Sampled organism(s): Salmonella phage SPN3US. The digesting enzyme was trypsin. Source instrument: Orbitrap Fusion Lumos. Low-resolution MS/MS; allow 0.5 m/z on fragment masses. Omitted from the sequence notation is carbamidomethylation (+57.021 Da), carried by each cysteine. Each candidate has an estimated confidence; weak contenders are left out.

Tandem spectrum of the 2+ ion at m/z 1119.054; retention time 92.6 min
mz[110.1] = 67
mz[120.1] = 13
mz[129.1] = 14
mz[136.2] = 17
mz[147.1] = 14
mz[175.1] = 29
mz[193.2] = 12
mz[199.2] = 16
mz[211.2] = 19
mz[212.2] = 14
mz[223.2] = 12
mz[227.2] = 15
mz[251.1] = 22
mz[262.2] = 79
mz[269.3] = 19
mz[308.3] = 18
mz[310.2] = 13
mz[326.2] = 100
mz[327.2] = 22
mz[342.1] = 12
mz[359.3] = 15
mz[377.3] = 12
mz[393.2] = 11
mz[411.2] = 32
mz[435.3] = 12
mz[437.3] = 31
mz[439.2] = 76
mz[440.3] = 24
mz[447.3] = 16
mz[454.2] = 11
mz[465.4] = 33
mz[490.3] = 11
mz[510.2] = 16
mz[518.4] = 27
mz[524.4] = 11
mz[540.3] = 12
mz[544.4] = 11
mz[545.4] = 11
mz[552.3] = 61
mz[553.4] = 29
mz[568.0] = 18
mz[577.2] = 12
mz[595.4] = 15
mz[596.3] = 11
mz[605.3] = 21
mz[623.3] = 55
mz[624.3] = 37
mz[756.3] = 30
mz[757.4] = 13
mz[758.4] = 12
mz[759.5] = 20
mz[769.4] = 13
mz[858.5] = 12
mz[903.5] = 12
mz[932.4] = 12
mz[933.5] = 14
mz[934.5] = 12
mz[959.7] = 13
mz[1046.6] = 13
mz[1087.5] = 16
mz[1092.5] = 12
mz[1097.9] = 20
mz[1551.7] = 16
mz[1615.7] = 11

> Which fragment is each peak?
175.1 is y1; 437.3 is y3; 756.3 is y6; 759.5 is y13++; 326.2 is b3; 439.2 is b4; 552.3 is b5; 623.3 is b6; 518.4 is b10++; 308.3 is b3-H2O; 605.3 is b6-H2O; 411.2 is a4; 524.4 is a5; 595.4 is a6; 110.1 is Imm-H; 120.1 is Imm-F; 440.3 is b4 M+1; 553.4 is b5 M+1; 757.4 is y6 M+1

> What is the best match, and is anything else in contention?
TSHLLAPFPAAM[+15.9949]IDTAFFDR
Estimated confidence: 99%
Other possibilities: nothing close

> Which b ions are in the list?
b3, b4, b5, b6 and b10.

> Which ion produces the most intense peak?
m/z 326.2: b3, the first 3 residues (TSH), charge 1+.

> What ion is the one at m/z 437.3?
The signal at m/z 437.3 corresponds to y3, namely the last 3 residues (FDR), charge 1+.

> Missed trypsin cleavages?
None.